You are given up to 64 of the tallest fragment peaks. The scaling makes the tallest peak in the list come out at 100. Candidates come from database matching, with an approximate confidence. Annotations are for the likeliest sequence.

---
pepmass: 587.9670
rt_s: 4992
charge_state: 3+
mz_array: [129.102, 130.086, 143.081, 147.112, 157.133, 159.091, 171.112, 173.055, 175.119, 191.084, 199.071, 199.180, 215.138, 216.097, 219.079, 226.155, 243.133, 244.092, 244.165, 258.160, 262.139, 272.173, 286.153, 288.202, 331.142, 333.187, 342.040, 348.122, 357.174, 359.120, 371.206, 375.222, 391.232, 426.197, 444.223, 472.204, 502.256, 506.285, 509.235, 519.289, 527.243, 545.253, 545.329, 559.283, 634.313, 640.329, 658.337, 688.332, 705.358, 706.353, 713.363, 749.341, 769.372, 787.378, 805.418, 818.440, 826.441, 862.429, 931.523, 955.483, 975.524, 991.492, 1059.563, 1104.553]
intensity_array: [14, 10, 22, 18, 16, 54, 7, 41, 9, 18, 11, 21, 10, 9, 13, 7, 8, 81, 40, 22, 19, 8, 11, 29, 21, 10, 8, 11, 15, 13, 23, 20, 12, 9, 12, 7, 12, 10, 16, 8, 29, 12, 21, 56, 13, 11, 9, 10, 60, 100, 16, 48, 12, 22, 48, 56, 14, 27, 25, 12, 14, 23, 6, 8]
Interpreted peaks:
147.112 y1
244.165 y2
391.232 y3
519.289 y4
634.313 y5
749.341 y6
862.429 y7
1104.553 y9
545.253 b6
658.337 b7
787.378 b8
129.102 y1-H2O
130.086 y1-NH3
226.155 y2-H2O
426.197 b5-H2O
527.243 b6-H2O
640.329 b7-H2O
769.372 b8-H2O
171.112 a2
359.120 internal DDQ
472.204 internal IDDQ
Sequences that fit:
  PTSGTTIELIDDQFPK (prob. 0.99)
Calculated monoisotopic mass: 1760.8832 Da | Error: -2.3 ppm | Stretches of unproven order: P1-T6

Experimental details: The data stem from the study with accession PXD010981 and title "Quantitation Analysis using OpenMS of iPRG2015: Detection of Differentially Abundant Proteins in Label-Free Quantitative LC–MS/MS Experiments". organism=Saccharomyces cerevisiae. Conditions of this sample: strain: S288c (ATCC 204508); material: tryptic digest of whole cells with spiked-in protein digests; spike-in mixture: sample 1. The enzyme used for digestion was trypsin. Setup: Q Exactive, HCD.